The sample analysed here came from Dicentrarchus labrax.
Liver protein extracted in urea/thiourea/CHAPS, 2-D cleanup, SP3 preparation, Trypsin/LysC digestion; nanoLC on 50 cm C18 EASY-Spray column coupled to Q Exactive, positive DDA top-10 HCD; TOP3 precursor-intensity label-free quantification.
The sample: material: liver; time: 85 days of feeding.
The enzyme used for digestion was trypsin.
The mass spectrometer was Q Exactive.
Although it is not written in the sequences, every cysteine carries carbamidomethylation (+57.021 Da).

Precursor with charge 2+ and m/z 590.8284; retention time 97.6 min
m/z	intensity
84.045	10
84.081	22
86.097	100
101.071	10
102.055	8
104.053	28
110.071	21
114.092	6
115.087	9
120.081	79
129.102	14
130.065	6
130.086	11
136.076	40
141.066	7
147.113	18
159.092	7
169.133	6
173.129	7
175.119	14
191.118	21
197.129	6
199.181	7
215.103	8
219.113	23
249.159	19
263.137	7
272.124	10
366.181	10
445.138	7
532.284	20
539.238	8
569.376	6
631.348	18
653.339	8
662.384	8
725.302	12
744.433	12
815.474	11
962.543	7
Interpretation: AFFALVSNGVR
Certainty: 99%
Modified residues: none; Formula: C55H85N15O14; Monoisotopic mass: 1179.6400 Da; Explained intensity: 48%; Bond coverage: 6 of 10; Neutral mass: 1179.642 Da; Order not fixed by the main ion series: A1-F2, S7-V10
What each peak is:
| m/z | ion |
|---|---|
| 86.097 | immonium L/I |
| 120.081 | immonium F |
| 175.119 | y1 |
| 191.118 | a2 |
| 219.113 | b2 |
| 366.181 | b3 |
| 532.284 | y5 |
| 631.348 | y6 |
| 744.433 | y7 |
| 815.474 | y8 |
| 962.543 | y9 |